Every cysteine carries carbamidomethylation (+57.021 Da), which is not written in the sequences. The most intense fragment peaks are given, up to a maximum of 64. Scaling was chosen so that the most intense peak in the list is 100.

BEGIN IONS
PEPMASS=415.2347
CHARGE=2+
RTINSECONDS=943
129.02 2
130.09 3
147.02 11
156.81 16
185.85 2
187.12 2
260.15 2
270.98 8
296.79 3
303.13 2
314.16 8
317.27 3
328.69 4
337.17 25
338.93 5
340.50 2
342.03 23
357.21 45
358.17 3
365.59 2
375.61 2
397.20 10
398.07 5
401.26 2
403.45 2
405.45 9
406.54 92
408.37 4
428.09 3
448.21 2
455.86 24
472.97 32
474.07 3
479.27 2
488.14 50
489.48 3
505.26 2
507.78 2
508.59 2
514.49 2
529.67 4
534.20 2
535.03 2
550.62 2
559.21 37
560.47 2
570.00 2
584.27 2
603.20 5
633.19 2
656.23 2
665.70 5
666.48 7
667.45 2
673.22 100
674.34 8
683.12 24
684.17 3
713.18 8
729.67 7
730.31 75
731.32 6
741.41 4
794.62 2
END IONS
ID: VGNAMPLK [almost certain, 99%]
Modifications: none | Intensity explained: 65% | Bond coverage: 6 of 7 | Taxon: Akkermansia muciniphila | Stretches of unproven order: P6-L7
Assignments:
673.22,y(6)
730.31,y(7)
488.14,y(4)
357.21,y(3)
559.21,y(5)
472.97,b(5)
337.17,y(6)++
683.12,b(7)
342.03,b(4)
156.81,b(2)
147.02,y(1)
270.98,b(3)
674.34,y(6) iso1
713.18,y(7)-NH3
731.32,y(7) iso1
474.07,b(5) iso1
684.17,b(7) iso1
358.17,y(3) iso1
365.59,y(7)++
656.23,y(6)-NH3

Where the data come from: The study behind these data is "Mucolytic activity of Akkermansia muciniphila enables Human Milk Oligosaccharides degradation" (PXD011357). The sample derives from Akkermansia muciniphila ATCC BAA-835. The sample: strain: Muc T (ATCC BAA-835); material: cells; genotype: wild type; medium: basal medium with 0.5% purified mucin; time: 15 h. Digest: trypsin. Data were collected with CID fragmentation on LTQ Orbitrap. Fragment m/z values are accurate only to about 0.5.